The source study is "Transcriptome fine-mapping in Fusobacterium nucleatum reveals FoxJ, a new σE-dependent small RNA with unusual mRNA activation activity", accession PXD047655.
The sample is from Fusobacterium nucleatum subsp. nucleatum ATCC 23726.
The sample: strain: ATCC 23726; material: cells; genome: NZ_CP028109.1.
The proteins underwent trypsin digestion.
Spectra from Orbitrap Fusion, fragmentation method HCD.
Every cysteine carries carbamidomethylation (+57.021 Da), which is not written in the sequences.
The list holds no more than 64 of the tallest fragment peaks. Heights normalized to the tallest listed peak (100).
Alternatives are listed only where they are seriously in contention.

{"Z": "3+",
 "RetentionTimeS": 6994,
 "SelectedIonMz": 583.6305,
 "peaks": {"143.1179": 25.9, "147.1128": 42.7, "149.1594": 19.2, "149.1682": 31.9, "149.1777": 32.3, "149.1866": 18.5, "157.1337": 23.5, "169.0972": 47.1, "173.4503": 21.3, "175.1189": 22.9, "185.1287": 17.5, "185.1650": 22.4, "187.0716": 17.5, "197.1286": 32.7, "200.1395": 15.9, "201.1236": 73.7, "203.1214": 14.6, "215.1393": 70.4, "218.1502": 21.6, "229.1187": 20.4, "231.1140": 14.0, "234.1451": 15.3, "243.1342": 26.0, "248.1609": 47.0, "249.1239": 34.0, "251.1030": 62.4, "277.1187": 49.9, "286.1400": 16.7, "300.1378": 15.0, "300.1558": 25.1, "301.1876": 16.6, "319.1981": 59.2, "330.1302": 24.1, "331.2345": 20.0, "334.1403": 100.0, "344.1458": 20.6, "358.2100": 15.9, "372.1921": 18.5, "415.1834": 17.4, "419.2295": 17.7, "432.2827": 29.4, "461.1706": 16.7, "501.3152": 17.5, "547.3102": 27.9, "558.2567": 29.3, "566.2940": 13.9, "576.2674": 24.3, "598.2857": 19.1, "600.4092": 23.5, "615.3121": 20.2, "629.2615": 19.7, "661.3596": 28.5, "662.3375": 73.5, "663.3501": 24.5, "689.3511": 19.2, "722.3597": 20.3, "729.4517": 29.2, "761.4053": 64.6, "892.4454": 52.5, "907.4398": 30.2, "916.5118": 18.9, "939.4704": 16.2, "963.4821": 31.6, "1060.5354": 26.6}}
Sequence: EIFEGLPAMVDDIATK (0.99)
Calculated monoisotopic mass: 1747.8702 Da
Intensity explained: 49%
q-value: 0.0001
Protein: FAD dependent oxidoreductase (fixC, D5REM2)
Residues: 376-391
Species: Fusobacterium nucleatum
Residues whose order the peaks leave open: E1-I2, F3-G5
Peak labels:
334.1403  int(FEG)
662.3375  y6
215.1393  a2
761.4053  y7
319.1981  y3
892.4454  y8
248.1609  y2
147.1128  y1
963.4821  y9
432.2827  y4
558.2567  b5-H2O
661.3596  a6
547.3102  y5
1060.5354  y10
243.1342  b2
300.1558  int(EGL)
576.2674  b5
330.1302  int(VDD)
344.1458  int(DDI)
629.2615  int(PAMVDD)
689.3511  b6
372.1921  b3-H2O
415.1834  int(DDIA)
461.1706  int(MVDD)
301.1876  y3-H2O
300.1378  int(PAM)